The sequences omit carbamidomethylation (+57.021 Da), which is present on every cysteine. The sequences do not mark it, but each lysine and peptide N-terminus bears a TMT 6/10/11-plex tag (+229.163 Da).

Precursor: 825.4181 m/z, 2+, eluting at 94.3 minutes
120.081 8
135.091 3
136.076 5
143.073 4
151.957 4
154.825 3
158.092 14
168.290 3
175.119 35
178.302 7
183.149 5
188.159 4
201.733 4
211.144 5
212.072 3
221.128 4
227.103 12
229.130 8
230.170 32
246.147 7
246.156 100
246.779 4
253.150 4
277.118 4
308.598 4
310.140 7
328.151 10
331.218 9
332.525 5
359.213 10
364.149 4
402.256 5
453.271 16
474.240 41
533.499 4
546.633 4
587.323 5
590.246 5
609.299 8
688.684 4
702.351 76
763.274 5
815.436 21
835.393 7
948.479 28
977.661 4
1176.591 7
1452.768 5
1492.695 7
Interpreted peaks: 175.119 [y1 +R]; 246.156 [y2 +A]; 609.299 [y5 +TFD]; 835.393 [y7 +PE]; 948.479 [y8 +L]; 1176.591 [y10 +ID]; 359.213 [b1 +E]; 474.240 [b2 +D]; 587.323 [b3 +I]; 702.351 [b4 +D]; 815.436 [b5 +L]; 158.092 [y1-NH3]; 229.130 [y2-NH3]; 331.218 [a1]; 183.149 [int. LP-CO]; 211.144 [int. LP]; 227.103 [int. PE]; 310.140 [int. PET-H2O]; 328.151 [int. PET]; 364.149 [int. TFD]; 590.246 [int. PETFD]; 120.081 [imm F]; 230.170 [cleaved tag]
Possible sequences: {"EDIDLPETFDAR": 0.99}
Chemical formula: C69[13C]4H113N16[15N]O26 | Precursor mass error: +4.2 ppm | Bond coverage: 8 of 11 | Termini: one end was not made by the enzyme

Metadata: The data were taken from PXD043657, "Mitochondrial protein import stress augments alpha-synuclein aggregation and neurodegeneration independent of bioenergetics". Organism of origin: Mus musculus. Enzyme: trypsin. Spectrometer: Orbitrap Fusion Lumos.